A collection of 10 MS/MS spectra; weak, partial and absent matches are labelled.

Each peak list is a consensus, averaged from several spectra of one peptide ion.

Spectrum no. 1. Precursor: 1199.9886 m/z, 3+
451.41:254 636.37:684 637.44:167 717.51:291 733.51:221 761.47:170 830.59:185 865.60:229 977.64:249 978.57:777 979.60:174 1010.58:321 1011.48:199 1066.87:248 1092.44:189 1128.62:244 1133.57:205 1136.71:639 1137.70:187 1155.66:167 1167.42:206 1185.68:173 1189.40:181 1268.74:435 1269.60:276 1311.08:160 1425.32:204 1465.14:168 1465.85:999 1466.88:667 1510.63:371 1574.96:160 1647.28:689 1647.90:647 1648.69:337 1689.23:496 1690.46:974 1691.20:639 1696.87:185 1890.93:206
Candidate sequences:
* (itraq8)-FEQGVIGTPQLTDSIEIPEYVEVLGQK(itraq8) (confidence 90%)
Intensity explained: 50%
Matched peaks: y1 at 451.41; y3 at 636.37; y3 13C at 637.44; y10²⁺ at 733.51; y5-H2O at 830.59; b5 at 865.60; y6 at 977.64; b6 at 978.57; b6 13C at 979.60; b16²⁺ at 1010.58; b17²⁺ at 1066.87; b8 at 1136.71; b8 13C at 1137.70; y21²⁺ or b21²⁺ at 1311.08; b23²⁺ at 1425.32; y10 at 1465.85; y10 13C at 1466.88; b25²⁺ at 1510.63; b15 at 1890.93

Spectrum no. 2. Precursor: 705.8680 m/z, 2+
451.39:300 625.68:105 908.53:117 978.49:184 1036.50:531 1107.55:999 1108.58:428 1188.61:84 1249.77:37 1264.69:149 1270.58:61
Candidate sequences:
* (itraq8)-AGALC(cam)WLC(cam)R (confidence 60%)
* anything else (confidence 40%)
Matched peaks: y7 at 978.49

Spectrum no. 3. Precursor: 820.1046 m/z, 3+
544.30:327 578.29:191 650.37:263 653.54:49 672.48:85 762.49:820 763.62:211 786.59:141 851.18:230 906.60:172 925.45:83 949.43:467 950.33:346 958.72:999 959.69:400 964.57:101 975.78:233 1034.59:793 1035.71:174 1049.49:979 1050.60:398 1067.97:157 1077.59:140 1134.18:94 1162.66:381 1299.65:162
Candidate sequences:
* (itraq8)-GTDALAAALAHLSGFSQPPSSR (confidence 90%)
Intensity explained: 56%
Matched peaks: b3 at 578.29; y12²⁺ at 650.37; y6-H2O at 653.54; b5 at 762.49; b5 13C at 763.62; b15²⁺ at 851.18; b17²⁺ at 958.72; y10 at 1049.49; y10 13C at 1050.60; y11 at 1162.66; y12 at 1299.65

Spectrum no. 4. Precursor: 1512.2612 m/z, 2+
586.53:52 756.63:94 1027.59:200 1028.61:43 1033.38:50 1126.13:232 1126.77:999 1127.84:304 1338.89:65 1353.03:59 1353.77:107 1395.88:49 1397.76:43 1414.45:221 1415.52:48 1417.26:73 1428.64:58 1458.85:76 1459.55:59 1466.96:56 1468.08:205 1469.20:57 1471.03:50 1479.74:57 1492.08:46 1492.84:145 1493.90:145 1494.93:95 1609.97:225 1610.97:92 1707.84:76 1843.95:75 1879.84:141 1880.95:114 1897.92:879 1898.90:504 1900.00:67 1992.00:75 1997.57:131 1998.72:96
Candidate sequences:
* (itraq8)-APIAVGDVVPDGTISFFDENDQLQTA (confidence 90%)
Intensity explained: 68%
Matched peaks: b3 at 586.53; b5 at 756.63; b8 at 1027.59; b8 13C at 1028.61; y9 at 1033.38; b9 at 1126.77; b9 13C at 1127.84; b11 at 1338.89; b12 at 1395.88; y12-NH3 at 1397.76; y12 at 1414.45; y12 13C at 1415.52; b14 at 1609.97; b14 13C at 1610.97; b16 at 1843.95; y17-H2O at 1879.84; y17-H2O 13C at 1880.95; y17 at 1897.92; y17 13C at 1898.90

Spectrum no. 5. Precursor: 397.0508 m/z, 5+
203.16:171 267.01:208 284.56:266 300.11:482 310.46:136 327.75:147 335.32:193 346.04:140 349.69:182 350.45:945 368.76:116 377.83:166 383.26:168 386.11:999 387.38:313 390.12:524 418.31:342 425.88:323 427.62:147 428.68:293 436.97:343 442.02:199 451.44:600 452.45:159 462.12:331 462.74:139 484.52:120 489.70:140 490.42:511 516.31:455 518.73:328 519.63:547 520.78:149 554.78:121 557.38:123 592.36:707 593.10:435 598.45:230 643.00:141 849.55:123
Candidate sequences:
* (itraq8)-IK(itraq8)EGFVTFK(itraq8) (confidence 99%)
Intensity explained: 35%
Matched peaks: y3²⁺ at 350.45; b1 at 418.31; b2²⁺ at 425.88; y1 at 451.44; y1 13C at 452.45; b3²⁺ at 490.42; b4²⁺ at 518.73; y7-H2O²⁺ at 557.38; b5²⁺ at 592.36; y2 at 598.45

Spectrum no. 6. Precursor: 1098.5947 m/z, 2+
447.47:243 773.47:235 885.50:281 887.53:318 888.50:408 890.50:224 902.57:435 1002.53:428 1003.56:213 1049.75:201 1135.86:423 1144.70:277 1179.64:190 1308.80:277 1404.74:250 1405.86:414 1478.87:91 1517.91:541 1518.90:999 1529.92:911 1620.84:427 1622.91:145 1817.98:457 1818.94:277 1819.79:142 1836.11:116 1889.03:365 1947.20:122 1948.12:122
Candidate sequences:
* (itraq8)-ATVFATDAILAALMC(cam)APR (confidence 60%)
* anything else (confidence 40%)
Matched peaks: y9 at 1002.53; y9 13C at 1003.56; y15 at 1620.84; b15-H2O at 1836.11

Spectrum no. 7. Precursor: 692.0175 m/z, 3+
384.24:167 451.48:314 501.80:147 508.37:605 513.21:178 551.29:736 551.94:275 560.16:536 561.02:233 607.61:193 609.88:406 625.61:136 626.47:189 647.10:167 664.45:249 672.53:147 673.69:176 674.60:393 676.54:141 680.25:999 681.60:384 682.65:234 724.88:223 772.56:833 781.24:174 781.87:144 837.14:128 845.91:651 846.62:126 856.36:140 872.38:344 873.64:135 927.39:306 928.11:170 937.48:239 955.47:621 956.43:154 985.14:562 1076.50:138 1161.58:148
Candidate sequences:
* (itraq8)-IETPSSTVVETIEYDS (confidence 90%)
Intensity explained: 54%
Matched peaks: y3 at 384.24; y4 at 513.21; b8-H2O²⁺ at 551.29; b8²⁺ at 560.16; b9²⁺ at 609.88; y5 at 626.47; b10²⁺ at 674.60; b11²⁺ at 724.88; b12-H2O²⁺ at 772.56; b12²⁺ at 781.87; b13-H2O²⁺ at 837.14; b13²⁺ at 845.91; y7 at 856.36; b14²⁺ at 927.39; y8-H2O at 937.48; y8 at 955.47; y8 13C at 956.43; b15²⁺ at 985.14

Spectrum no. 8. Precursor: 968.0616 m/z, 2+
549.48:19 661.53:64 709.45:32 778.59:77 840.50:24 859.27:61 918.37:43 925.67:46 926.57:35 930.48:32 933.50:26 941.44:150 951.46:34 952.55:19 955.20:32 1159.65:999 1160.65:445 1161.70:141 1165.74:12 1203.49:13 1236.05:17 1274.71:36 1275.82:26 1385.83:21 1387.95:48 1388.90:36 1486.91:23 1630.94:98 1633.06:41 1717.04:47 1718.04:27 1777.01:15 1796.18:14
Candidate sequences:
* (itraq8)-SGVIDPHFEVVK(itraq8) (confidence 99%)
Intensity explained: 67%
Matched peaks: b4 at 661.53; y4 at 778.59; y5 at 925.67; y5 13C at 926.57; y7 at 1159.65; y7 13C at 1160.65; y8 at 1274.71; y8 13C at 1275.82; b10 at 1385.83; y9 at 1387.95; y9 13C at 1388.90; y10 at 1486.91

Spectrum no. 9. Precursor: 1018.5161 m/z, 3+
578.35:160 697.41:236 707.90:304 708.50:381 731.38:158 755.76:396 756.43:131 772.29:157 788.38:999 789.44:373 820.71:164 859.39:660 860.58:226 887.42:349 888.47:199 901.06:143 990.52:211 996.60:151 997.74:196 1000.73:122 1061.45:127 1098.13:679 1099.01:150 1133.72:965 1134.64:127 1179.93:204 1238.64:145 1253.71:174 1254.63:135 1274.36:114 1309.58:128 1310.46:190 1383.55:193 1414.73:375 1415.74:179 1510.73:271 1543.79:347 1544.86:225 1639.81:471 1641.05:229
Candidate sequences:
* (itraq8)-SLGMSDTSGISAVEPQQAMAPIAAFGGR (confidence 90%)
Intensity explained: 72%
Matched peaks: y6 at 578.35; y14²⁺ at 707.90; y15²⁺ at 772.29; y8 at 788.38; y8 13C at 789.44; b14²⁺ at 820.71; y9 at 859.39; y9 13C at 860.58; y18²⁺ at 901.06; y10 at 990.52; b7 at 996.60; y11 at 1061.45; b19²⁺ at 1098.13; b20²⁺ at 1133.72; b22²⁺ at 1238.64; b10 at 1253.71; b10 13C at 1254.63; b23²⁺ at 1274.36; b24²⁺ at 1309.58; b25²⁺ at 1383.55; y14 at 1414.73; y14 13C at 1415.74; b13 at 1510.73; y15 at 1543.79; y15 13C at 1544.86; b14 at 1639.81

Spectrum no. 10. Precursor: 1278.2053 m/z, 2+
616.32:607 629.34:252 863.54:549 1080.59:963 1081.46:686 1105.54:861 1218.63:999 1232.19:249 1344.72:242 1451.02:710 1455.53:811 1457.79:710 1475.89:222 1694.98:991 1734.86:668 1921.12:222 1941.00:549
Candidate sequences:
* (itraq8)-LVVMDNELGSLMQALEGK(itraq8) (confidence 90%)
Intensity explained: 65%
Matched peaks: b3 at 616.32; y7 at 1080.59; y7 13C at 1081.46; b7 at 1105.54; b8 at 1218.63; b10-H2O at 1344.72; y11 at 1451.02; b11-H2O at 1457.79; b11 at 1475.89; b13 at 1734.86

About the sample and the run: The sample material stems from Arabidopsis thaliana. Ions fragmented via CID. The fragment scans are low resolution (about ±0.5 m/z).